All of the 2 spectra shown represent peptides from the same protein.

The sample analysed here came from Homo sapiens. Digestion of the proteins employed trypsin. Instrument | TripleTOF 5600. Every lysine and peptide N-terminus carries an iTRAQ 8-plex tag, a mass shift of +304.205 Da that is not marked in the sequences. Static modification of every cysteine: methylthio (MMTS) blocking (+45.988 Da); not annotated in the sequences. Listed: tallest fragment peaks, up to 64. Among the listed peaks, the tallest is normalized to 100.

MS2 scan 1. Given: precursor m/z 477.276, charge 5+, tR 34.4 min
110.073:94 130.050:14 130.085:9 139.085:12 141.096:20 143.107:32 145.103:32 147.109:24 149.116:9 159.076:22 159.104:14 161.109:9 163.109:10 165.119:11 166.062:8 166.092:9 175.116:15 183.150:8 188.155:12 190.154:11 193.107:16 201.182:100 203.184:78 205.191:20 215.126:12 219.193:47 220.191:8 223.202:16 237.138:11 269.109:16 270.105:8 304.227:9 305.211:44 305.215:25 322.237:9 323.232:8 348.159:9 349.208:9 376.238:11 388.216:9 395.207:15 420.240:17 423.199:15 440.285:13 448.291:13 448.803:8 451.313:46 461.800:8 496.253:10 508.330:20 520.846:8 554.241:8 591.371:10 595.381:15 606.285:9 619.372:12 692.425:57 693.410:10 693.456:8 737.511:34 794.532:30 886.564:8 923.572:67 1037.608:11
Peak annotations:
  451.313 y1 +K
  508.330 y2 +G
  595.381 y3 +S
  692.425 y4 +P
  737.511 b1 +K
  794.532 b2 +G
  923.572 b3 +E
  423.199 internal GEVH
  110.073 immonium H
  305.211 cleaved tag
Proposed sequence: KGEITGEVHMPSGK
Posterior probability: 0.99

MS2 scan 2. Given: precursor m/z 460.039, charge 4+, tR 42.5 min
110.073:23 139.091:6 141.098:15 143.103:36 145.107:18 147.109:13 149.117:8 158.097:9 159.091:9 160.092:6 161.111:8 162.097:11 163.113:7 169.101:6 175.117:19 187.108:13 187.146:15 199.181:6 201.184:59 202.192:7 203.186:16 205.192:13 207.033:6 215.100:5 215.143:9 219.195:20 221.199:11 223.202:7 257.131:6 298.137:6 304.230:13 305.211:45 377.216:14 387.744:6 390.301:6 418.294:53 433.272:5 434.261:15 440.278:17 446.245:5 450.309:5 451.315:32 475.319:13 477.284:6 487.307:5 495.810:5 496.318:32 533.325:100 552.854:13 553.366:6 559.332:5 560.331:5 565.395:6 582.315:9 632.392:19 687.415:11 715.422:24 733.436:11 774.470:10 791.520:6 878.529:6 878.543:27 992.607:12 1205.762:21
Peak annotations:
  451.315 y1 +K
  791.520 y4 +PSR
  878.543 y5 +S
  496.318 y6++ +L
  552.854 y7++ +I
  1205.762 y8 +T
  418.294 b1 +L
  533.325 b2 +D
  632.392 b3 +V
  733.436 b4 +T
  774.470 y4-NH3
  387.744 y4-NH3++
  487.307 y6-H2O++
  715.422 b4-H2O
  390.301 a1
  305.211 cleaved tag
Proposed sequence: LDVTILSPSRK
Posterior probability: 0.99

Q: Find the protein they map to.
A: Filamin-B (FLNB, O75369).